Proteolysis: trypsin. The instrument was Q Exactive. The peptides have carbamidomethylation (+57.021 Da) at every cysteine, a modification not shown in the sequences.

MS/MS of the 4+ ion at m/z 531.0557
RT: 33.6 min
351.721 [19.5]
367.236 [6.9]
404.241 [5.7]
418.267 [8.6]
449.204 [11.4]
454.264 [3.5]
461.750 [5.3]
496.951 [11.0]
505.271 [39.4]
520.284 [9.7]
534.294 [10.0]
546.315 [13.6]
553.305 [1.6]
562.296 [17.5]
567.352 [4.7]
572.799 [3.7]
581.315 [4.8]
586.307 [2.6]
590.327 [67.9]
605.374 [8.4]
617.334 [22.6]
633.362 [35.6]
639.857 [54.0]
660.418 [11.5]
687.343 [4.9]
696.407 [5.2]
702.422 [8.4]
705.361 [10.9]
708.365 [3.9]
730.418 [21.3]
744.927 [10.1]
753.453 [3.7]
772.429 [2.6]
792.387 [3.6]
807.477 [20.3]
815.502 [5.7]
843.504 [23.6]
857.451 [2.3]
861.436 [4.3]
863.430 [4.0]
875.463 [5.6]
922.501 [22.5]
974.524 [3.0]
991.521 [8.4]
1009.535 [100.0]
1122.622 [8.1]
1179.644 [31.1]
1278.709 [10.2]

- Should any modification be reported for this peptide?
  No reportable modification.

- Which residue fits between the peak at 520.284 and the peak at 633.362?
  The two peaks differ by 113.078; this matches leucine or isoleucine (L/I), residue mass 113.084.

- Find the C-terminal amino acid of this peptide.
  Lysine [K].

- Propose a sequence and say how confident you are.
  1. VKEYIPIVGISDFNKLSAK (high)

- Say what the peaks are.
  1009.535 -> y(9), 590.327 -> y(11)++, 639.857 -> y(12)++, 505.271 -> y(9)++, 633.362 -> b(5), 1179.644 -> y(11), 843.504 -> b(7), 922.501 -> y(8), 730.418 -> b(6), 807.477 -> y(7), 496.951 -> y(14)+++, 1278.709 -> y(12), 744.927 -> y(14)++, 534.294 -> KEYI internal, 520.284 -> b(4), 418.267 -> y(4), 991.521 -> y(9)-H2O, 702.422 -> a(6), 1122.622 -> y(10), 367.236 -> PIVG internal, 404.241 -> y(7)++, 815.502 -> a(7), 461.750 -> y(8)++, 696.407 -> y(13)++, 581.315 -> y(11)-H2O++, 567.352 -> PIVGIS internal, 553.305 -> y(10)-NH3++

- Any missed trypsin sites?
  Total missed: 2 (after K2 and K15).

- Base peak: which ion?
  m/z 1009.535, ion y(9), the last 9 residues (SDFNKLSAK), charge 1+.

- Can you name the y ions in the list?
  y4, y7, y8, y9, y10, y11, y12, y13 and y14.

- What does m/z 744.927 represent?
  That peak, m/z 744.927, is y(14)++: the last 14 residues (PIVGISDFNKLSAK), charge 2+.